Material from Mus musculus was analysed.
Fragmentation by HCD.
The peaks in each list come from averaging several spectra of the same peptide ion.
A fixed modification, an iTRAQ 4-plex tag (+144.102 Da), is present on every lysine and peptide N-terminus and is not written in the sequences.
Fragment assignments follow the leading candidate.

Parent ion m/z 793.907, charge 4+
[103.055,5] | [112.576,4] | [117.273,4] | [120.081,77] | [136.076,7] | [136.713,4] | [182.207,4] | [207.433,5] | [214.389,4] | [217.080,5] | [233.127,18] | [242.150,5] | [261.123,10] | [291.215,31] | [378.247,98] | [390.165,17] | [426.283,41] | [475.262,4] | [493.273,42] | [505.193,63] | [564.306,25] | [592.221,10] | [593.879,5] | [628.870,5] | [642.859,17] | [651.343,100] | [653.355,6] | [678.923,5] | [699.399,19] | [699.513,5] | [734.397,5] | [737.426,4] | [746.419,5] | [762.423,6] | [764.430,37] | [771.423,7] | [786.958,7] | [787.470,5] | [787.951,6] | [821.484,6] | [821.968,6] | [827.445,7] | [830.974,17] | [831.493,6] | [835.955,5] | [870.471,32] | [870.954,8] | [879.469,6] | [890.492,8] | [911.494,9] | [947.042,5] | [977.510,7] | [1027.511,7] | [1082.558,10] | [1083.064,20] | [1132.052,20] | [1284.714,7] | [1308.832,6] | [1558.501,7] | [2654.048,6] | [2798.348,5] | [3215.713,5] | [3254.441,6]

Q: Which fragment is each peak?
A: 120.081 = F immonium, 136.076 = Y immonium, 217.080 = internal SE, 233.127 = internal PY-28, 261.123 = internal PY, 291.215 = y1, 378.247 = y2, 390.165 = internal PYE, 426.283 = b3-98, 475.262 = y3-18, 493.273 = y3, 505.193 = internal PYED, 564.306 = y4, 593.879 = b10-98(2+), 642.859 = b10(2+), 651.343 = y5, 678.923 = b12-98(2+), 699.399 = b11(2+), 734.397 = b5, 746.419 = y6-18, 762.423 = b13-18(2+), 764.430 = y6, 771.423 = b13(2+), 786.958 = b14-98(2+), 787.470 = b14-98(2+) M+1, 827.445 = b14-17(2+), 835.955 = b14(2+), 870.471 = b15-18(2+), 870.954 = b15-17(2+), 879.469 = b15(2+), 890.492 = b6, 911.494 = y7, 977.510 = b7, 1082.558 = b19-98(2+), 1083.064 = b19-98(2+) M+1, 1284.714 = b10, 2798.348 = y24-18

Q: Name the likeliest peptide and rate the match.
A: VLS(ph)PLRSPPLLGSESPYEDFLSADSK (99%)

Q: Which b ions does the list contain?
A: b5, b6, b7, b10, b11, b13, b14 and b15.

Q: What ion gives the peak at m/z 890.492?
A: m/z 890.492 is due to b6, that is, the first 6 residues (VLSPLR), charge 1+.

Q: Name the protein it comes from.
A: Microtubule-associated protein 1B (Map1b, P14873), residues 1389 to 1414.

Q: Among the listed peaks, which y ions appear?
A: y1, y2, y3, y4, y5, y6 and y7.